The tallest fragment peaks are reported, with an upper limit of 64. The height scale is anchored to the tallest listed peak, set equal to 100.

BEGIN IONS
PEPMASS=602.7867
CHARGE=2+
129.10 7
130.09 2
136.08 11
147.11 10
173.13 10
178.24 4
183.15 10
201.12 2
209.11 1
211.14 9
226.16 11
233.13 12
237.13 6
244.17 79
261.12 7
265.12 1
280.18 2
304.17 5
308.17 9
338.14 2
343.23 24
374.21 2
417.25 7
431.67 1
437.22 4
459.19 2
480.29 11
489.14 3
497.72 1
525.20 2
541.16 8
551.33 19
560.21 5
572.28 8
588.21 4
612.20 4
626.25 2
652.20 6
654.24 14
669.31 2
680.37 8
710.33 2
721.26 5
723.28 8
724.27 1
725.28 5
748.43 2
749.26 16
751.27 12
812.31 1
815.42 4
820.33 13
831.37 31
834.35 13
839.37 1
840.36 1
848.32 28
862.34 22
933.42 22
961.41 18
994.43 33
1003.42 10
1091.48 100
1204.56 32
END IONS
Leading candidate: LPYC(+47.98)EAHVPK
Conf.: high
Alternatives: none close
Modified residues: trioxidation on C4; Molecular formula: C53H81N13O17S; Monoisotopic mass: 1203.5594 Da; Backbone bonds with an ion: 9 of 9; Neutral mass: 1203.559 Da; Order not fixed by the main ion series: none
Ion assignments: {"129.10": "y1-H2O", "130.09": "y1-NH3", "136.08": "imm Y", "147.11": "y1", "183.15": "a2", "209.11": "AH internal", "211.14": "b2", "226.16": "y2-H2O", "233.13": "PY-CO internal", "237.13": "HV internal", "244.17": "y2", "261.12": "PY internal", "308.17": "AHV internal", "338.14": "EAH internal", "343.23": "y3", "374.21": "b3", "431.67": "b7^2+", "437.22": "EAHV internal", "480.29": "y4", "489.14": "C(+47.98)EAH internal", "497.72": "y8^2+", "525.20": "b4", "541.16": "PYC(+47.98)E internal", "551.33": "y5", "612.20": "PYC(+47.98)EA internal", "626.25": "a5", "654.24": "b5", "680.37": "y6", "725.28": "b6", "749.26": "PYC(+47.98)EAH internal", "831.37": "y7", "834.35": "a7", "862.34": "b7", "933.42": "a8", "961.41": "b8", "994.43": "y8", "1091.48": "y9", "1204.56": "prec"}

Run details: The study's record names Spodoptera frugiperda and Trichoplusia ni. Conditions of this sample: strain: High Five; material: cells; extract: tryptic peptides, high pH reversed-phase prefractionated; method: MaxQuant Andromeda peak list, HCD FTMS. Enzyme used for proteolysis: trypsin. Peaks come from MaxQuant's processed lists, in which most multiply charged fragments are given as 1+.